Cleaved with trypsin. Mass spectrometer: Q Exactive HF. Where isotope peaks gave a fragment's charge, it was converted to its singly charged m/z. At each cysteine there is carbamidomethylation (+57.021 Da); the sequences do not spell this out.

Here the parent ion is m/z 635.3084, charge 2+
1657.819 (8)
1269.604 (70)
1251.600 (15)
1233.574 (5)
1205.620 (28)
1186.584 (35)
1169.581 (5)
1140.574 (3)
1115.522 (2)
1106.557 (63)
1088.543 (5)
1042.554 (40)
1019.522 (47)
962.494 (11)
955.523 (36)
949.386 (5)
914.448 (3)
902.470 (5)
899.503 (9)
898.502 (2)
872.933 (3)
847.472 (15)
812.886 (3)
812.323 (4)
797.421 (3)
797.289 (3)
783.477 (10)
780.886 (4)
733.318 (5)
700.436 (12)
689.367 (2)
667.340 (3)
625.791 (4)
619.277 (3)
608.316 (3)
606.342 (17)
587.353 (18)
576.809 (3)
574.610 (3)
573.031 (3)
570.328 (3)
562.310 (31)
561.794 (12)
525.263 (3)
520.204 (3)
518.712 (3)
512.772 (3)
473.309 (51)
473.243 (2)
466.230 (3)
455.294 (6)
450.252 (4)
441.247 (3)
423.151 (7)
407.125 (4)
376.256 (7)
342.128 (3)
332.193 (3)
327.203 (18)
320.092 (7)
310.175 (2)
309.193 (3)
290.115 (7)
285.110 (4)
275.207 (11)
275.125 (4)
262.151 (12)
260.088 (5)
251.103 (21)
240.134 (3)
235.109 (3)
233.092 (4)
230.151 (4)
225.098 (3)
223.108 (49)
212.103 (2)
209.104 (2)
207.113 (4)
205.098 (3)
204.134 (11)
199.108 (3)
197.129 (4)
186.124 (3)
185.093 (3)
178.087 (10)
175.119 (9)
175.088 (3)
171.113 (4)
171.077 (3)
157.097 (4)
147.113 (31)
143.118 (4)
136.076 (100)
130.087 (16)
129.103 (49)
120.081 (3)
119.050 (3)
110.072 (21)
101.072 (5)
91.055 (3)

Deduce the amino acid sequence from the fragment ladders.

The precursor ion (m/z 635.3084, charge 2+) has a neutral mass of 1268.602 Da.

y ions read from the C-terminal end; the starting point is water plus a proton (19.018):
y1 147.113: +128.095 = K
y2 275.207: +128.094 = K
y3 376.256: +101.049 = T
y4 473.309: +97.053 = P
y5 587.353: +114.044 = N
y6 700.436: +113.083 = L/I
y7 847.472: +147.036 = M(+15.99)
y8 962.494: +115.022 = D
y9 1019.522: +57.028 = G
y10 1106.557: +87.035 = S
Subtract the last y ion from the whole peptide (MH+): 163.05 = Y

With a proton (1.007) as the starting point, the b ladder from the N-terminus reads:
b2 251.103: +250.096 = possibly S + Y
b4 423.151: +172.048 = possibly D + G

Record: peptide YSGDM(ox)LNPTKK, matched; mass 1268.607 Da, calculated. Note that the steps do not separate L from I.

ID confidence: 99%
Matched peaks: 147.113 = y1 +K; 275.207 = y2 +K; 376.256 = y3 +T; 473.309 = y4 +P; 587.353 = y5 +N; 700.436 = y6 +L; 847.472 = y7 +M(ox); 962.494 = y8 +D; 1019.522 = y9 +G; 1106.557 = y10 +S; 251.103 = b2 +YS; 423.151 = b4 +GD; 129.103 = y1-H2O; 130.087 = y1-NH3; 455.294 = y4-H2O; 570.328 = y5-NH3; 783.477 = y7-CH4SO; 898.502 = y8-CH4SO; 473.243 = y8-NH3++; 955.523 = y9-CH4SO; 1042.554 = y10-CH4SO; 1088.543 = y10-H2O; 233.092 = b2-H2O; 290.115 = b3-H2O; 619.277 = b6-CH4SO; 733.318 = b7-CH4SO; 223.108 = a2; 171.113 = internal PT-CO; 199.108 = internal PT; 212.103 = internal NP; 230.151 = internal TK; 260.088 = internal SGD; 309.193 = internal PTK-H2O; 320.092 = internal GDM(ox); 327.203 = internal PTK; 407.125 = internal SGDM(ox); 441.247 = internal NPTK; 136.076 = immonium Y